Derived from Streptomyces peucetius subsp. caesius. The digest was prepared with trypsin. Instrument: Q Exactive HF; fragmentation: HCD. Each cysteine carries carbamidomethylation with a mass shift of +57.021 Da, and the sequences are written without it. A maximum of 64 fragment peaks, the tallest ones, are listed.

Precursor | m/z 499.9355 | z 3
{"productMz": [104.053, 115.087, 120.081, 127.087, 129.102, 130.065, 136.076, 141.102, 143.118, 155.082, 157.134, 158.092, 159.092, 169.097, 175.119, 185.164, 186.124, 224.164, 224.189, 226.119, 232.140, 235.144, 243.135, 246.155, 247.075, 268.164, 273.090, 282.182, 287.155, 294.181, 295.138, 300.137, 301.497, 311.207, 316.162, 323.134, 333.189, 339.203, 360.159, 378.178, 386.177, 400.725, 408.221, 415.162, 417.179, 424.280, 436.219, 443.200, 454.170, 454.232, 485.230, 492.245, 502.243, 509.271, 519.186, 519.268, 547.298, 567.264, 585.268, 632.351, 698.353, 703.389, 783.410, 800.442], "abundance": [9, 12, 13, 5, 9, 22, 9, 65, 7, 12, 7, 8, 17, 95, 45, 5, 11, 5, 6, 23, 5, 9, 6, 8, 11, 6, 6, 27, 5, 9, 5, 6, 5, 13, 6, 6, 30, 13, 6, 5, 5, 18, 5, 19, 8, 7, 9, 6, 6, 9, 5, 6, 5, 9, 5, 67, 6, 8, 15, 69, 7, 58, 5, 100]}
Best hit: MDLGPAIPALWSAR (99%)
Modifications: none; Chemical formula: C68H108N18O18S; Share of listed intensity explained: 73%; Neutral mass: 1496.785 Da; Stretches of unproven order: M1-D2, P5-A6
Labelled peaks: 800.442 (y7), 169.097 (internal PA), 632.351 (y5), 519.268 (y4), 141.102 (internal PA-CO), 703.389 (y6), 175.119 (y1), 333.189 (y3), 282.182 (internal PAI), 226.119 (internal GPA), 400.725 (y7++), 159.092 (immonium W), 585.268 (b6), 339.203 (internal LGPA), 155.082 (internal GP), 247.075 (b2), 104.053 (immonium M), 246.155 (y2), 158.092 (y1-NH3), 567.264 (b6-H2O), 417.179 (b4), 698.353 (b7), 268.164 (internal LGP), 360.159 (b3), 316.162 (y3-NH3), 502.243 (y4-NH3), 127.087 (internal GP-CO), 783.410 (y7-NH3)